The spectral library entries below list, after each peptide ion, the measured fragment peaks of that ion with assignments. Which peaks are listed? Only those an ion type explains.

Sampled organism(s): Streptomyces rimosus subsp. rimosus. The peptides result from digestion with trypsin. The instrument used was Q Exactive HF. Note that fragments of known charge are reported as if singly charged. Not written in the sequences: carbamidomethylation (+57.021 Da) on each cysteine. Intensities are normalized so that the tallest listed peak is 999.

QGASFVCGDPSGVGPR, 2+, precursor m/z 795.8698
mz:120.081 int:128 [imm F]
mz:155.082 int:34 [int(GP)]
mz:159.077 int:44 [int(AS)]
mz:175.120 int:67 [y1]
mz:186.088 int:73 [b2]
mz:240.099 int:77 [b3-NH3]
mz:257.126 int:123 [b3]
mz:272.173 int:41 [y2]
mz:326.146 int:54 [b4-H2O]
mz:327.131 int:89 [b4-NH3]
mz:329.194 int:82 [y3]
mz:344.156 int:53 [b4]
mz:398.206 int:46 [int(PSGVG)]
mz:473.216 int:40 [b5-H2O]
mz:474.200 int:60 [b5-NH3]
mz:501.229 int:36 [y10(2+)]
mz:669.370 int:999 [y7]
mz:784.394 int:39 [y8]
mz:841.420 int:221 [y9]
mz:904.363 int:81 [b9-H2O]
mz:1001.450 int:611 [y10]
mz:1100.519 int:322 [y11]
mz:1247.594 int:90 [y12]
mz:1334.624 int:132 [y13]
Chance of being right: 99%

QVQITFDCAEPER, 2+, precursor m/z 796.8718
mz:120.081 int:136 [imm F]
mz:175.120 int:326 [y1]
mz:200.140 int:374 [a2]
mz:210.124 int:162 [b2-H2O]
mz:211.108 int:124 [b2-NH3]
mz:228.135 int:199 [b2]
mz:338.183 int:212 [b3-H2O]
mz:339.166 int:417 [b3-NH3]
mz:356.194 int:192 [b3]
mz:384.188 int:73 [y3-NH3]
mz:401.216 int:369 [y3]
mz:451.265 int:67 [b4-H2O]
mz:530.259 int:58 [y4]
mz:553.301 int:66 [b5-NH3]
mz:761.326 int:345 [y6]
mz:876.353 int:245 [y7]
mz:1023.421 int:405 [y8]
mz:1124.469 int:999 [y9]
mz:1237.558 int:310 [y10]
mz:1347.602 int:61 [y11-H2O]
mz:1365.616 int:446 [y11]
Chance of being right: 99%

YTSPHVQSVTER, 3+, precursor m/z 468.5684
mz:101.072 int:37 [imm Q]
mz:102.056 int:47 [imm E]
mz:110.072 int:403 [imm H]
mz:136.076 int:999 [imm Y]
mz:158.093 int:42 [y1-NH3]
mz:175.119 int:211 [y1]
mz:207.125 int:46 [int(PH-CO)]
mz:235.120 int:188 [int(PH)]
mz:237.126 int:127 [a2]
mz:247.109 int:30 [b2-H2O]
mz:265.118 int:91 [b2]
mz:304.139 int:36 [int(SPH-H2O)]
mz:322.152 int:38 [int(SPH)]
mz:405.212 int:66 [y3]
mz:423.197 int:32 [int(TSPH)]
mz:591.311 int:118 [y5]
mz:702.353 int:78 [y6-NH3]
mz:719.372 int:399 [y6]
mz:818.439 int:350 [y7]
mz:955.500 int:519 [y8]
mz:1052.551 int:289 [y9]
mz:1121.572 int:35 [y10-H2O]
mz:1139.589 int:36 [y10]
mz:1240.626 int:53 [y11]
Chance of being right: 99%

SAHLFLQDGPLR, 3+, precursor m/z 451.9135
mz:101.071 int:155 [imm Q]
mz:110.072 int:826 [imm H]
mz:112.087 int:109 [imm R-NH3]
mz:120.081 int:501 [imm F]
mz:158.093 int:151 [y1-NH3]
mz:175.119 int:999 [y1]
mz:268.167 int:218 [int(GPL)]
mz:288.203 int:236 [y2]
mz:296.136 int:82 [b3]
mz:409.219 int:108 [b4]
mz:442.278 int:277 [y4]
mz:556.294 int:261 [b5]
Chance of being right: 99%

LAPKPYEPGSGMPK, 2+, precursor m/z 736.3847
mz:104.053 int:37 [imm M]
mz:129.103 int:592 [y1-H2O]
mz:130.086 int:38 [y1-NH3]
mz:136.076 int:36 [imm Y]
mz:147.113 int:108 [y1]
mz:157.134 int:41 [a2]
mz:185.128 int:38 [b2]
mz:226.156 int:659 [y2-H2O]
mz:244.165 int:226 [y2]
mz:297.193 int:42 [int(APK)]
mz:390.166 int:29 [int(PYE)]
mz:430.178 int:43 [int(PGSGM)]
mz:595.797 int:35 [y11(2+)]
mz:655.324 int:20 [y7-H2O]
mz:673.335 int:325 [y7]
mz:679.839 int:40 [y13(2+)]
mz:802.377 int:36 [y8]
mz:965.439 int:38 [y9]
mz:1044.485 int:92 [y10-H2O]
mz:1062.494 int:999 [y10]
mz:1190.587 int:33 [y11]
mz:1287.639 int:134 [y12]
Chance of being right: 99%

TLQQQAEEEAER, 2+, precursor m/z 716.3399
mz:101.072 int:755 [imm Q]
mz:175.119 int:496 [y1]
mz:187.144 int:997 [a2]
mz:215.139 int:341 [b2]
mz:242.150 int:99 [int(LQ)]
mz:257.125 int:325 [int(QQ)]
mz:325.189 int:167 [b3-H2O]
mz:343.199 int:229 [b3]
mz:375.199 int:210 [y3]
mz:504.242 int:203 [y4]
mz:536.238 int:94 [y9-H2O(2+)]
mz:633.284 int:396 [y5]
mz:762.327 int:501 [y6]
mz:833.363 int:999 [y7]
mz:943.411 int:95 [y8-H2O]
mz:944.397 int:194 [y8-NH3]
mz:961.422 int:692 [y8]
mz:1072.457 int:335 [y9-NH3]
mz:1089.481 int:873 [y9]
mz:1199.529 int:733 [y10-H2O]
mz:1217.537 int:394 [y10]
Chance of being right: 99%